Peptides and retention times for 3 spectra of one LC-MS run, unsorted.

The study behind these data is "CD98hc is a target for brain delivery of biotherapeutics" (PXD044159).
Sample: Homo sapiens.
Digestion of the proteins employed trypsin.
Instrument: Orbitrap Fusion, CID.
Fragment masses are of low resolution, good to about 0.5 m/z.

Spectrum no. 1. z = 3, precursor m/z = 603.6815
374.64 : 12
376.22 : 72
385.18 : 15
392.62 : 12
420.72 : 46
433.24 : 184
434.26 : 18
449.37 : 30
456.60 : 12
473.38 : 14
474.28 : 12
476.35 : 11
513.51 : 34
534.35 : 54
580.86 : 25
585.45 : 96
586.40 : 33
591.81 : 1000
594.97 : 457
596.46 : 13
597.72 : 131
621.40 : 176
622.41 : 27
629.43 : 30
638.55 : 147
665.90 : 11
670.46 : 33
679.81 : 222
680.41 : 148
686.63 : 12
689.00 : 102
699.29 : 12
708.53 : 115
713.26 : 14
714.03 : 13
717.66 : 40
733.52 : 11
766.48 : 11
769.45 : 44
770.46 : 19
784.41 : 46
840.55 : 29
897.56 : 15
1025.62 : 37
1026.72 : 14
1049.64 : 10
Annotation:
  376.22 y1 +K[TMT6plex]
  433.24 y2 +G
  534.35 y3 +T
  621.40 y4 +S
  784.41 y5 +Y
  670.46 b4
  769.45 b5 +V
  840.55 b6 +A
  420.72 b6++
  897.56 b7 +G
  449.37 b7++
  1025.62 b8 +Q
  513.51 b8++
  594.97 b9++ +Y
  638.55 b10++ +S
  689.00 b11++ +T
  717.66 b12++ +G
  629.43 b10-H2O++
  679.81 b11-H2O++
  708.53 b12-H2O++
  597.72 prec-H2O+++
  434.26 y2 M+1
  622.41 y4 M+1
  770.46 b5 M+1
  1026.72 b8 M+1
Candidate: [TMT6plex]-PMVLVAGQYSTGK[TMT6plex] 99%
RT: 117.0 min

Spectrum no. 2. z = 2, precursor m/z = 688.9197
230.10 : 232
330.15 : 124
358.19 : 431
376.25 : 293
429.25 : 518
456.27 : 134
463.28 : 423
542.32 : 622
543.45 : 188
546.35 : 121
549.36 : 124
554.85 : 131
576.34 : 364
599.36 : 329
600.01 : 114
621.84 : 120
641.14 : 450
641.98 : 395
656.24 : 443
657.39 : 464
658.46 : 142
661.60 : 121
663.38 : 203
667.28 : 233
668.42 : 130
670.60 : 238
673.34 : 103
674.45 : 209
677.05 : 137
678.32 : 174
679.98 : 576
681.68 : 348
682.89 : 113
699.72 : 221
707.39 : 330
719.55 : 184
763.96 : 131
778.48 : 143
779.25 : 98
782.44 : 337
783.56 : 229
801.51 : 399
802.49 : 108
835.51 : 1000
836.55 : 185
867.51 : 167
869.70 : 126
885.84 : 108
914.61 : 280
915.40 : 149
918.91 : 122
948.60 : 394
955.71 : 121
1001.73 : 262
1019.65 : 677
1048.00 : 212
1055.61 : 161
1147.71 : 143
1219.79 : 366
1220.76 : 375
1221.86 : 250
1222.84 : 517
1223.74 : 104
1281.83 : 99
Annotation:
  376.25 y1 +K[TMT6plex]
  463.28 y2 +S
  576.34 y3 +L
  707.39 y4 +M
  778.48 y5 +A
  835.51 y6 +G
  948.60 y7 +L
  1019.65 y8 +A
  358.19 b1 +[TMT6plex]-Q
  429.25 b2 +A
  542.32 b3 +L
  599.36 b4 +G
  801.51 b6 +AM
  914.61 b7 +L
  330.15 a1
  679.98 prec-H2O++
  543.45 b3 M+1
  802.49 b6 M+1
  836.55 y6 M+1
Candidate: [TMT6plex]-QALGAMLSK[TMT6plex] 99%
RT: 103.1 min

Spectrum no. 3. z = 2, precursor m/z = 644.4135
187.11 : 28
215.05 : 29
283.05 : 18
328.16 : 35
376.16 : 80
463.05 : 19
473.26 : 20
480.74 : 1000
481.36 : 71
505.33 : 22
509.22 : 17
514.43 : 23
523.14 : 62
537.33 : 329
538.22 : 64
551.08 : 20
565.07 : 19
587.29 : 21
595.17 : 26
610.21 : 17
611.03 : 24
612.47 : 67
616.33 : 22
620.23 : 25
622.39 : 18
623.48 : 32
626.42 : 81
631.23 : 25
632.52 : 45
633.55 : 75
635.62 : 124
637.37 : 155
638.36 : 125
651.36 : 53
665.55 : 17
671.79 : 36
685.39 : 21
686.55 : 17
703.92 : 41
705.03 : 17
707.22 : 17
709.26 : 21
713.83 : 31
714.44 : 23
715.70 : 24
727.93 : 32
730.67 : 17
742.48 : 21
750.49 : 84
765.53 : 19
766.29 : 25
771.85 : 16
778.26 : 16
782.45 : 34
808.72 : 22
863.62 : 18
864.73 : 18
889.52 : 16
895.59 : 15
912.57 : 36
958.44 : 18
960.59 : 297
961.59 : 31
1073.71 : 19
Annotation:
  376.16 y1 +K[TMT6plex]
  523.14 y2 +F
  637.37 y3 +N
  750.49 y4 +I
  960.59 y6 +PL
  480.74 y6++
  537.33 y7++ +L
  215.05 b2 +TI
  328.16 b3 +L
  651.36 b6 +PLI
  912.57 b8 +NF
  505.33 y2-H2O
  620.23 y3-NH3
  187.11 a2
  623.48 a6
  635.62 prec-H2O++
  961.59 y6 M+1
Candidate: TILPLINFK[TMT6plex] 99%
RT: 161.4 min